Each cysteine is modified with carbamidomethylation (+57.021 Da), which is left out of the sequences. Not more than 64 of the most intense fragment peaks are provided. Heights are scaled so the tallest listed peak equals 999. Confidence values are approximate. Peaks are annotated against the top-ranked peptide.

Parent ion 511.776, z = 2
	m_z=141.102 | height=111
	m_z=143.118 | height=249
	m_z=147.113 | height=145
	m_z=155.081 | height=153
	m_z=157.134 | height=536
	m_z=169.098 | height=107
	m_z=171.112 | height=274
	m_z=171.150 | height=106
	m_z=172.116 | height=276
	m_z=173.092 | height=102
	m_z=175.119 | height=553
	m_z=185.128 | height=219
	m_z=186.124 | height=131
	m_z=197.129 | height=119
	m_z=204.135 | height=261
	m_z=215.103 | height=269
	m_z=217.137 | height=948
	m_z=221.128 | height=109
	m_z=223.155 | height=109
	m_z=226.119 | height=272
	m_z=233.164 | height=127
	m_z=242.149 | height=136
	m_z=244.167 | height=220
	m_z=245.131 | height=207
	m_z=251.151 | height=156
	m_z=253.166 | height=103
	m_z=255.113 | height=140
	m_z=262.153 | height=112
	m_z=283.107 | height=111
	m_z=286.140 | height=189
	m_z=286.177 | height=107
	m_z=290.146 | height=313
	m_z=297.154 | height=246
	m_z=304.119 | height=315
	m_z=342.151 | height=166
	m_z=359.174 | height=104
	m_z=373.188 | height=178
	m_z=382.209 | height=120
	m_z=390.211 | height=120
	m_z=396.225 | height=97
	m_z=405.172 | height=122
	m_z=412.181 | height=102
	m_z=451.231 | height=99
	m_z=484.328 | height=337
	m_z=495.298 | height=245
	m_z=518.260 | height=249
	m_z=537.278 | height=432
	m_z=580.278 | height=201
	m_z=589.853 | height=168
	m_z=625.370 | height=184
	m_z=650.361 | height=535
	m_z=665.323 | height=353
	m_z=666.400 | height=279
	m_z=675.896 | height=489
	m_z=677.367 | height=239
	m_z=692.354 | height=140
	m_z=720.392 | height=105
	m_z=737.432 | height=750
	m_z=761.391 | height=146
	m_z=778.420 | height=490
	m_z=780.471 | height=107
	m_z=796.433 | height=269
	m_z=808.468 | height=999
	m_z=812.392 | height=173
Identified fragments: {"175.12": "y1 +R", "262.15": "y2 +S", "390.21": "y3 +Q", "537.28": "y4 +F", "650.36": "y5 +L", "778.42": "y6 +Q", "245.13": "b2 +ML", "373.19": "b3 +Q", "761.39": "b6 +LFQ", "217.14": "a2"}
Best hit: MLQLFQSR
Confidence: 99%
Not ruled out: none in contention
Protein match: Endoplasmic reticulum-Golgi intermediate compartment protein (ERGIC2, Q0IIJ1) | Neutral mass: 1021.537 Da | Residues the ladder does not order: M1-L2
Likely co-fragmented peptide: NPFFLDDR (2+, m/z 512.25): y2 290.15, b3 359.17, y3 405.17, y4 518.26, y5 665.32, y6 812.39

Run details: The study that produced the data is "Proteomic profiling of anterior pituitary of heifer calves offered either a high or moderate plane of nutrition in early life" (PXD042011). Species of origin: Bos taurus. The study asks how an enhanced plane of nutrition in early life affects the anterior pituitary proteome of heifer calves. Calves were fed a high or moderate plane of nutrition from 3 to 21 weeks of age. Anterior pituitary tissue was then harvested for label-free proteomics. Sample conditions: material: anterior pituitary; time: 21 weeks of age. Digestion enzyme: trypsin. The measurements used Q Exactive HF as the mass spectrometer and HCD for fragmentation.